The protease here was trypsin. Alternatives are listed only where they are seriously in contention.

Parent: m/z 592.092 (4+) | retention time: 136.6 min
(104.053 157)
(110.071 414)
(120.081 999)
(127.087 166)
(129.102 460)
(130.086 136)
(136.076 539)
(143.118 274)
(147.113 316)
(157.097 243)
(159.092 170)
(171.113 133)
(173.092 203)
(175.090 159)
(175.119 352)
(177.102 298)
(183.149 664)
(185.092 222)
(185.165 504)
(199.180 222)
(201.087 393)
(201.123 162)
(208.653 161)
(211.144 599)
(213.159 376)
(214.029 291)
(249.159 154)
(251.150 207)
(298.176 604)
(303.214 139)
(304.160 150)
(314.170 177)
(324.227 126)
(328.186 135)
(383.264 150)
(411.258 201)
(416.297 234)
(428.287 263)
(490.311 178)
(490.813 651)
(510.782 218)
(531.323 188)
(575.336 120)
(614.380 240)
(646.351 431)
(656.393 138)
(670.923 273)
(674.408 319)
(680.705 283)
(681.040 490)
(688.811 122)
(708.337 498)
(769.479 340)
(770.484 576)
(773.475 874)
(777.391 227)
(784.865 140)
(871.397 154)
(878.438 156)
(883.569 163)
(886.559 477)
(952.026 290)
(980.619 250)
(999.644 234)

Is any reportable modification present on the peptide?
No modification to report.

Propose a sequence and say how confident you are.
LVIHGLVERPLIFTMDDLKR
Confidence: very strong, 99%

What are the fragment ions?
{"y1+": 175.119, "y2+": 303.214, "y3+": 416.297, "y3++": 208.653, "y4+": 531.323, "y5+": 646.351, "y6+": 777.391, "y7+": 878.438, "y16++": 952.026, "y17+++": 680.705, "y17++++": 510.782, "b2+": 213.159, "b11++": 614.380, "b12++": 670.923, "a2+": 185.165, "internal-PLI": 324.227, "imm(M)": 104.053, "imm(H)": 110.071, "imm(F)": 120.081, "y17+++ isotope": 681.040}